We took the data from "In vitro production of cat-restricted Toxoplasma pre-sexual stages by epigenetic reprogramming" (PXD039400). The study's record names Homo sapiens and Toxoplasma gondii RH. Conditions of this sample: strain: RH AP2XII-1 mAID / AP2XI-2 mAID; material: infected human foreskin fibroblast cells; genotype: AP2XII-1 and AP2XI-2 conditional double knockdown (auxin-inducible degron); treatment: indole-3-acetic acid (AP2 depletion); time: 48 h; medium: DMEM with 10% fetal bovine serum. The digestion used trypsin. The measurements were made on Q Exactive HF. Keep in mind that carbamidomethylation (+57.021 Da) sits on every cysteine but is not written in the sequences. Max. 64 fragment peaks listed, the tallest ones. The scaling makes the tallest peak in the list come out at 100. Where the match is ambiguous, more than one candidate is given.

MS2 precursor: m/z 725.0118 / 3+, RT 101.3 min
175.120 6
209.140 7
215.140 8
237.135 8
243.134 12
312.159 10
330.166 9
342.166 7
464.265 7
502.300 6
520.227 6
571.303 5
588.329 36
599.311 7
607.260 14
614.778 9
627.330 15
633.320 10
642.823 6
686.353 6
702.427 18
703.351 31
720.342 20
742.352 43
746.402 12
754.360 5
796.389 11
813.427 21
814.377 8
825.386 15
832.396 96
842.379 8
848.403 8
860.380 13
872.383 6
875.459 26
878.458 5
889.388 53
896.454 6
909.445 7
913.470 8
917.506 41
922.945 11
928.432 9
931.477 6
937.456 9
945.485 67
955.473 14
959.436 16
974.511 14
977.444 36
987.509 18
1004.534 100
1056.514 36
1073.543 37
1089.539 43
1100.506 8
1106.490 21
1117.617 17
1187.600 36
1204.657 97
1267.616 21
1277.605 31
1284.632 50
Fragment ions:
- 175.120: y1
- 588.329: y4
- 703.351: y5
- 832.396: y6
- 945.485: y7
- 1073.543: y8
- 1187.600: y9
- 1284.632: y10
- 642.823: y10 2+
- 237.135: b2
- 464.265: b4
- 627.330: b5
- 742.352: b6
- 889.388: b7
- 614.778: b10 2+
- 571.303: y4-NH3
- 814.377: y6-H2O
- 1056.514: y8-NH3
- 1267.616: y10-NH3
- 209.140: a2
Possible peptides:
#1 HVINYDM(ox)PNQIEDYIHR: 0.99
Elemental formula: C95H141N27O30S | Calculated mass: 2172.0058 Da | Neutral mass: 2172.014 Da | Order not fixed by the main ion series: H1-V2, I3-N4, Y14-H16
Probable second peptide in the scan: IESLSSQLSNLQK/2 at m/z 723.89, with b2 243.134, b3 330.166, y4 502.300, y8 917.506, y11 1204.657